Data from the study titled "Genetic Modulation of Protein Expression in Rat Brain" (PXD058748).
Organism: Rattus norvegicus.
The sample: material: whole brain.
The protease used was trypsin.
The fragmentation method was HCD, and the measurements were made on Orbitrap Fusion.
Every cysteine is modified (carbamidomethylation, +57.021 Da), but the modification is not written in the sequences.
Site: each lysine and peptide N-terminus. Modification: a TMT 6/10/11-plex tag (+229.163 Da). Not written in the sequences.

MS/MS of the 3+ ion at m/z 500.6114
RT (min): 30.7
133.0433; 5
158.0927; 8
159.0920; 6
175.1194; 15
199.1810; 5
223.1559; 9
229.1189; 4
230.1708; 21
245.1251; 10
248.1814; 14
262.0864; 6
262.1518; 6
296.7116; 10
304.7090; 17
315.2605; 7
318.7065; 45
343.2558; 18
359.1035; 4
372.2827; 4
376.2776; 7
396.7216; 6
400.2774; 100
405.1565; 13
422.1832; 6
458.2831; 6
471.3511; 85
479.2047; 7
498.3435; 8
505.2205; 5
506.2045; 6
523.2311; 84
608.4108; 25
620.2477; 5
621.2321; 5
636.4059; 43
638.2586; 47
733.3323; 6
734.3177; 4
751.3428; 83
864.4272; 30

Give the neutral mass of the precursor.
With 1.00728 as the proton mass, (m/z − 1.00728) × 3 = 1498.812 Da.

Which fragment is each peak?
y1+ = 175.1194; y2+ = 262.1518; y3+ = 422.1832; y4+ = 523.2311; y5+ = 638.2586; y6+ = 751.3428; y7+ = 864.4272; b1+ = 343.2558; b2+ = 400.2774; b4+ = 636.4059; b4++ = 318.7065; y1-NH3+ = 158.0927; y2-NH3+ = 245.1251; y3-NH3+ = 405.1565; y4-H2O+ = 505.2205; y4-NH3+ = 506.2045; y5-H2O+ = 620.2477; y5-NH3+ = 621.2321; y6-H2O+ = 733.3323; y6-NH3+ = 734.3177; a1+ = 315.2605; a2+ = 372.2827; a3+ = 471.3511; a4+ = 608.4108; internal LD = 229.1189; internal TC = 262.0864; imm C(cam) = 133.0433; cleaved tag = 230.1708

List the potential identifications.
LGVHILDTCSR
Est. probability: 0.99
Not ruled out: none

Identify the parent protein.
Metabotropic glutamate receptor 3 (Grm3, P31422), residues 91 to 101.

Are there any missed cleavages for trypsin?
Missed sites: 0.